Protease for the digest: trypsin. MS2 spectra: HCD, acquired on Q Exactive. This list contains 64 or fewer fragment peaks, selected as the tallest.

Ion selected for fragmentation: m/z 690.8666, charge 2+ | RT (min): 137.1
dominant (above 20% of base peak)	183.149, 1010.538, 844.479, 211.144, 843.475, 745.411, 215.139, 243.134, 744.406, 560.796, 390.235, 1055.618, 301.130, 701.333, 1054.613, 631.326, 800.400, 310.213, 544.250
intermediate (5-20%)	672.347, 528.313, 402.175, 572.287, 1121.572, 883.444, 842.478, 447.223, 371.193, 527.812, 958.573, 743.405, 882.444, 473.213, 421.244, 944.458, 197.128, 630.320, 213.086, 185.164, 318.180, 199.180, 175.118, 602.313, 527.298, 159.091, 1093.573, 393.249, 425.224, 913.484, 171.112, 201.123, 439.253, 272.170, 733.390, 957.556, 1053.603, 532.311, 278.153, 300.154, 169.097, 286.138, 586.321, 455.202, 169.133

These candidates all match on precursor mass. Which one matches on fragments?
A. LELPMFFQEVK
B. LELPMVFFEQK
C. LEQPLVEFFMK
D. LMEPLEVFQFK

Candidate C: LEQPLVEFFMK. A count of matched b and y ions gives 1 for A, 1 for B, 9 for C and 0 for D.

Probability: 99%
Assignments:
y2 +MK	278.15
y3 +F	425.22
y4 +F	572.29
y5 +E	701.33
y6 +V	800.40
y7 +L	913.48
y8 +P	1010.54
b2 +LE	243.13
b3 +Q	371.19
y9-NH3	1121.57
y9-H2O++	560.80
a2	215.14
internal-PLV	310.21
internal-PLVE	439.25
internal-PLVEF	586.32
internal-PLVEFF	733.39